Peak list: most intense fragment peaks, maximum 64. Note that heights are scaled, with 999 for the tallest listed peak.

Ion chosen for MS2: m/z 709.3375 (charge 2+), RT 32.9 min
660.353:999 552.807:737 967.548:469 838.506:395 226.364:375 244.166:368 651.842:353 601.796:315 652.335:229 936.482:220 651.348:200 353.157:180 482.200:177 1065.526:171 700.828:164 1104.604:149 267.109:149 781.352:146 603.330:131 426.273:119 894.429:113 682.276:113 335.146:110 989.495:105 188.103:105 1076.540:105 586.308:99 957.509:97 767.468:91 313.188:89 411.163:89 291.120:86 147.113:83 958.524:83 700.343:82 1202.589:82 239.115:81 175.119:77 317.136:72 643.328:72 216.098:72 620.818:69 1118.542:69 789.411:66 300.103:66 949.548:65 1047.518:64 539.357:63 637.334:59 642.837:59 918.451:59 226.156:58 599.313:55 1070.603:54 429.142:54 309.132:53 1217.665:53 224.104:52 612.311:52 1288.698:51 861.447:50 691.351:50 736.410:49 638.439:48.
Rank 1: NTHEAEVLLS[+79.9663]PK, probability 0.99
Molecular formula: C58H97N16O23P; Precursor mass error: -3.2 ppm; Matched intensity: 70%; Bond coverage: 9 of 11; Protein: Isoform 5 of Synaptotagmin-like protein 2 (SYTL2, Q9HCH5-7); Residues: 65-76; Taxon: Homo sapiens; Residues whose order the peaks leave open: N1-T2, A5-E6
Explained peaks:
147.11 y1 +K
244.17 y2 +P
411.16 y3 +S[+79.9663]
637.33 y5 +LL
736.41 y6 +V
936.48 y8 +AE
1065.53 y9 +E
1202.59 y10 +H
601.80 y10²⁺
216.10 b2 +NT
353.16 b3 +H
482.20 b4 +E
682.28 b6 +AE
781.35 b7 +V
894.43 b8 +L
226.16 y2-H2O
313.19 y3-H3PO4
426.27 y4-H3PO4
539.36 y5-H3PO4
767.47 y7-H3PO4
838.51 y8-H3PO4
967.55 y9-H3PO4
1047.52 y9-H2O
1104.60 y10-H3PO4
552.81 y10-H3PO4²⁺
603.33 y11-H3PO4²⁺
335.15 b3-H2O
989.50 b9-H2O
1076.54 b10-H3PO4
188.10 a2
660.35 prec-H3PO4²⁺
700.34 prec-H2O²⁺
700.83 prec-NH3²⁺
239.12 internal TH
267.11 internal HE

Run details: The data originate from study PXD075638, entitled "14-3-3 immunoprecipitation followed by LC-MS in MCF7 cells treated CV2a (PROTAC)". The sample analysed here came from Homo sapiens. The digest was prepared with trypsin. Data were collected with HCD fragmentation on Orbitrap Exploris 480.